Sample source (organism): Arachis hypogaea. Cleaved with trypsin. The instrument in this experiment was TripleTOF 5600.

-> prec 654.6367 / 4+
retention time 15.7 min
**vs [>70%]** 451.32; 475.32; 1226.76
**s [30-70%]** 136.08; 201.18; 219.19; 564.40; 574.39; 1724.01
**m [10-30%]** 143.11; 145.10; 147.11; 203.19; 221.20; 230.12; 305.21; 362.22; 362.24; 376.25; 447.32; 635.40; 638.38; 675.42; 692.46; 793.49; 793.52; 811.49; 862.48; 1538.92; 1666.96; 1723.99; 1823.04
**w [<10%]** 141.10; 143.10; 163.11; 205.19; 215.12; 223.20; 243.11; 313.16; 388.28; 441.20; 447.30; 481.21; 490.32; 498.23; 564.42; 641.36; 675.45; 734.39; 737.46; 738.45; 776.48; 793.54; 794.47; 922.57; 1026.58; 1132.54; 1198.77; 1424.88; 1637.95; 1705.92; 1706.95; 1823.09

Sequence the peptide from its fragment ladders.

Neutral precursor mass: 2614.518 Da, from m/z 654.6367 at charge 4+.

y ladder, read from the C-terminal end, beginning with water plus a proton (19.018):
y1 451.32: +432.30 = K(+304.21)
y2 564.40: +113.08 = L/I
y3 692.46: +128.06 = Q
y4 793.52: +101.06 = T
From the end of the y ladder to the whole peptide (MH+): 1822.00 = residues not identified by this step

Starting from a proton (1.007), the b series reads from the N-terminus:
b1 362.24: +361.23 = G with the terminal +304.21
b2 475.32: +113.08 = L/I
b3 574.39: +99.07 = V
b4 737.46: +163.07 = Y
b5 794.47: +57.01 = G
b6 1226.76: +432.29 = K(+304.21)
b8 1424.88: +198.12 = a gap, perhaps P + T, or V + V
b9 1538.92: +114.04 = N
b11 1723.99: +185.07 = a gap, perhaps A + N, or G + Q

Joining the ladders at b 1723.99 and y 793.52: 99.02 = V

Putting the steps together: [iTRAQ8plex]-GLVYGK[iTRAQ8plex](198.12 Da)N(185.07 Da)VTQLK[iTRAQ8plex]. This is not a full sequence. L stands for leucine or isoleucine, which have the same mass.

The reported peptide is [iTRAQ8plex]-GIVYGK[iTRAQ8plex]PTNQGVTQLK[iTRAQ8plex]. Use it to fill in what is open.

PT accounts for the 198.12 gap (calc. 198.100).
QG accounts for the 185.07 gap (calc. 185.080).
Calculated mass 2614.557 Da; observed 2614.518 Da.

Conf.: near certain, 99%
Interpreted peaks: 136.08 -> imm(Y), 230.12 -> TQ internal, 243.11 -> NQ internal, 305.21 -> intact tag, 362.24 -> b1+, 447.32 -> a2+, 451.32 -> y1+, 475.32 -> b2+, 498.23 -> PTNQG internal, 564.40 -> y2+, 574.39 -> b3+, 692.46 -> y3+, 737.46 -> b4+, 776.48 -> y4-NH3+, 793.52 -> y4+, 794.47 -> b5+, 1026.58 -> b14++, 1226.76 -> b6+, 1424.88 -> b8+, 1538.92 -> b9+, 1666.96 -> b10+, 1706.95 -> b11-NH3+, 1723.99 -> b11+, 1823.04 -> b12+